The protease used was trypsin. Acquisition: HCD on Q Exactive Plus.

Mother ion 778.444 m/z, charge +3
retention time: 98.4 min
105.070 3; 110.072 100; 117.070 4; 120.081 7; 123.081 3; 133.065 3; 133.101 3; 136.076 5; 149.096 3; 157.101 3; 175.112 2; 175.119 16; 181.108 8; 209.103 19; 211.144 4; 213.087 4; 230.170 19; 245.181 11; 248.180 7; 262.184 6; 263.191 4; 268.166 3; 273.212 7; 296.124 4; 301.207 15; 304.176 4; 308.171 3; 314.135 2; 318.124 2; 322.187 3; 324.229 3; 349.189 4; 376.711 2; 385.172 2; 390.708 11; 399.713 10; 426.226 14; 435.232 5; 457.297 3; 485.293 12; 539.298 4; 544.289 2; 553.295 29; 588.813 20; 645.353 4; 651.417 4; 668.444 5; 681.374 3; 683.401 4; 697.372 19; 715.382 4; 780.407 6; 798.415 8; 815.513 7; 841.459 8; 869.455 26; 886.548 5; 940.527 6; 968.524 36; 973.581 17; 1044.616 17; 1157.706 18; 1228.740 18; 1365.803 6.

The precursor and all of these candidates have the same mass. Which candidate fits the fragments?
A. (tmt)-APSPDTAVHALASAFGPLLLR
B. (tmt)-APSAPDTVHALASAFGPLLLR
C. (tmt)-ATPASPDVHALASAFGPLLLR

A = (tmt)-APSPDTAVHALASAFGPLLLR. Matched b and y ions stand at 19 for A, 17 for B and 16 for C.

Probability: 0.99
Labelled peaks: {"110.072": "immonium H", "120.081": "immonium F", "175.119": "y1", "181.108": "int. HA-CO", "209.103": "int. HA", "211.144": "int. PL", "213.087": "int. PD", "230.170": "intact tag", "268.166": "int. GPL", "273.212": "a1", "296.124": "int. PDT-H2O", "301.207": "b1", "308.171": "int. AVH", "314.135": "int. PDT", "322.187": "int. HAL", "324.229": "int. PLL", "385.172": "int. PDTA", "457.297": "a3", "485.293": "b3", "544.289": "b9-H2O^2+", "553.295": "b9^2+", "588.813": "b10^2+", "645.353": "b11^2+", "651.417": "y6-NH3", "668.444": "y6", "683.401": "y13^2+", "697.372": "b5", "715.382": "b13-H2O^2+", "780.407": "b6-H2O", "798.415": "b6", "815.513": "y7", "841.459": "a7", "869.455": "b7", "886.548": "y8", "940.527": "a8", "968.524": "b8", "973.581": "y9", "1044.616": "y10", "1157.706": "y11", "1228.740": "y12", "1365.803": "y13"}